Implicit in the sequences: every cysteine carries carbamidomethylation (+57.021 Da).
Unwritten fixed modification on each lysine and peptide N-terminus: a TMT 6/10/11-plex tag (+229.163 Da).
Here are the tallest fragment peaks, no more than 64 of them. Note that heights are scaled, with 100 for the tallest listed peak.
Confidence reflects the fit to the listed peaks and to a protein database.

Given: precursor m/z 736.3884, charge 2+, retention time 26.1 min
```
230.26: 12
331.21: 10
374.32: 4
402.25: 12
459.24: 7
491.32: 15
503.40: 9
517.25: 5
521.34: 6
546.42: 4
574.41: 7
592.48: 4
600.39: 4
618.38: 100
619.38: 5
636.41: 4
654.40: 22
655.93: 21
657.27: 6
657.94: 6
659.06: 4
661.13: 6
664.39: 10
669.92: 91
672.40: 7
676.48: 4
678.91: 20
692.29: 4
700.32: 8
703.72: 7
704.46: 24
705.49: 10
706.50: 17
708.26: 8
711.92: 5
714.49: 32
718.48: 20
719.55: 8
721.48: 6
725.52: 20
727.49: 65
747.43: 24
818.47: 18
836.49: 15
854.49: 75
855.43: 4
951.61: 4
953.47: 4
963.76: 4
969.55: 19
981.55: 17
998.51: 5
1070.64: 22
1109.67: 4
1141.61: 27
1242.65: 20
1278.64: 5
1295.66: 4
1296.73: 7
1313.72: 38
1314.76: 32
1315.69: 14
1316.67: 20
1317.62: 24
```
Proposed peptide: TATDEAYKD - near certain, 99%
Modified residues: only the fixed ones
Chemical formula: C58[13C]8H104N12[15N]2O23
Calculated mass: 1470.7608 Da
Mass error: +1.0 ppm
Bonds covered: 8 of 8
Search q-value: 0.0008
Source protein: Spectrin alpha chain, non-erythrocytic 1 (SPTAN1, Q13813)
Location: 595-603
Taxon: Homo sapiens
Neutral mass: 1470.762 Da
Termini: one end was not made by the enzyme
Residues whose order the peaks leave open: none
Identified fragments:
331.21 b_1
374.32 a_2
402.25 b_2
491.32 y_2
503.40 b_3
600.39 b_4-H2O
618.38 b_4
619.38 b_4 13C
636.41 y_3-H2O
654.40 y_3
669.92 b_8²⁺
725.52 y_4
727.49 parent-H2O²⁺
747.43 b_5
818.47 b_6
836.49 y_5-H2O
854.49 y_5
855.43 y_5 13C
951.61 y_6-H2O
953.47 a_7
969.55 y_6
981.55 b_7
1070.64 y_7
1141.61 y_8

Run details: The sample comes from Homo sapiens. Sample details: run type: fraction series; strain: Jurkat; material: cells; health: T-cell acute lymphoblastic leukemia cell line; time: 4 hours; tmt channels: vehicle (DMSO) x3, ALV1 1 µM, ALV2 1 µM; fraction: 23. The sample was digested using trypsin. The fragmentation method was CID, and the measurements were made on Orbitrap Fusion Lumos. The fragment scans are low resolution (about ±0.5 m/z).